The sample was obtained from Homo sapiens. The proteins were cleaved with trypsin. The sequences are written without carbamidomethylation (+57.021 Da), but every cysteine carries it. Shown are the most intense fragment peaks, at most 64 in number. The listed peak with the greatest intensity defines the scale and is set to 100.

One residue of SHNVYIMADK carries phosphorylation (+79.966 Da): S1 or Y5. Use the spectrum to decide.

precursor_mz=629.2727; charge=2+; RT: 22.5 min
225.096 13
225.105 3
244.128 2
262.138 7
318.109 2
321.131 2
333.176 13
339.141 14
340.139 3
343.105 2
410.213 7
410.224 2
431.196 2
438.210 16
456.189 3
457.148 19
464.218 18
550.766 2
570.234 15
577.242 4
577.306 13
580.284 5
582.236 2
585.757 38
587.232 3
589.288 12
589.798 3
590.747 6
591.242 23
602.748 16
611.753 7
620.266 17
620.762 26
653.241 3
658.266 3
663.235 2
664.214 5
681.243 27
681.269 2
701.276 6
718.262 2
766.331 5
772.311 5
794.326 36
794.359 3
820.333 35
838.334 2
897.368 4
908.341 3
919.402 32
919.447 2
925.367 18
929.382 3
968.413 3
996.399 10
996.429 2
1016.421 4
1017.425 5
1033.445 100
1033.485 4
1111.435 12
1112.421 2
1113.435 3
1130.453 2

Putting the modification on Y5 matches y9^2+ at 585.757, y6 at 820.333 and y8 at 1033.445; putting it on S1 does not. Y5 is the modified position, so the peptide reads SHNVY(ph)IMADK.

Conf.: 0.99
Marked peaks:
ion	m/z
b2	225.10
y2-H2O	244.13
y2	262.14
b3-H2O	321.13
y3	333.18
b3	339.14
internal VY(ph)	343.11
a4	410.21
internal IMAD	431.20
b4	438.21
internal VY(ph)I	456.19
internal NVY(ph)	457.15
y4	464.22
internal NVY(ph)I	570.23
y9-NH3^2+	577.24
y5	577.31
parent-H3PO4^2+	580.28
y9^2+	585.76
internal VY(ph)IM	587.23
parent-H2O^2+	620.27
parent-NH3^2+	620.76
b5-H2O	663.24
b5-NH3	664.21
b5	681.24
a6	766.33
b6	794.33
y6	820.33
a7	897.37
b7-NH3	908.34
y7	919.40
b7	925.37
a8	968.41
b8	996.40
y8-NH3	1016.42
y8	1033.45
b9	1111.44